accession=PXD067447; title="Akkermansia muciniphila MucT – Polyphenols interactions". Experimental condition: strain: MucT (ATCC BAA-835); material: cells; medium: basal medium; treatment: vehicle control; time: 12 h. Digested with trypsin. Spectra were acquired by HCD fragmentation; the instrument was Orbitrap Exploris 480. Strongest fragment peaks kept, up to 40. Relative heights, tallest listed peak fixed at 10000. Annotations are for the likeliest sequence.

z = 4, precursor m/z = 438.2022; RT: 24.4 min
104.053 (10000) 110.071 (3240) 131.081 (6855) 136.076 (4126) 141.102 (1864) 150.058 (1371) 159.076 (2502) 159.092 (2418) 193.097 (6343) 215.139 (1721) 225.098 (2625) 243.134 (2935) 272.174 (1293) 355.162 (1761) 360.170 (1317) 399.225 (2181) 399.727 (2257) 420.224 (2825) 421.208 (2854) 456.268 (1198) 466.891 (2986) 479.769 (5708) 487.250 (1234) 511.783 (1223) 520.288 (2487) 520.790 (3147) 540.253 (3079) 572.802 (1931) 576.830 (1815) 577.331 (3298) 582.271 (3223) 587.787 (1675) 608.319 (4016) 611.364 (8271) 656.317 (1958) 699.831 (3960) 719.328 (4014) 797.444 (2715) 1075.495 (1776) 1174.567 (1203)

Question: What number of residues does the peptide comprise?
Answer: 14 residues.

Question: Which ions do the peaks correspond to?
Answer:
* 150.058 = y1
* 582.271 = y4
* 719.328 = y5
* 360.170 = y5^2
* 1075.495 = y8
* 1174.567 = y9
* 587.787 = y9^2
* 656.317 = y10^2
* 699.831 = y11^2
* 466.891 = y11^3
* 540.253 = y13^3
* 104.053 = imm. M
* 110.071 = imm. H
* 136.076 = imm. Y

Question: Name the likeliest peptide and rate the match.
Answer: MGYSHVENLHRFEM
Confidence: 99%

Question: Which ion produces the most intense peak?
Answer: m/z 104.053 is identified as imm. M, representing the immonium ion of methionine.

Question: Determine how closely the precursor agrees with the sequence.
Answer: The deviation from the calculated m/z of 438.2014 is +1.9 ppm.

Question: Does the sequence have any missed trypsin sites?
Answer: No cut occurred after R11, so the count is 1.

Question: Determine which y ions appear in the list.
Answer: y1, y4, y5, y8, y9, y10, y11 and y13.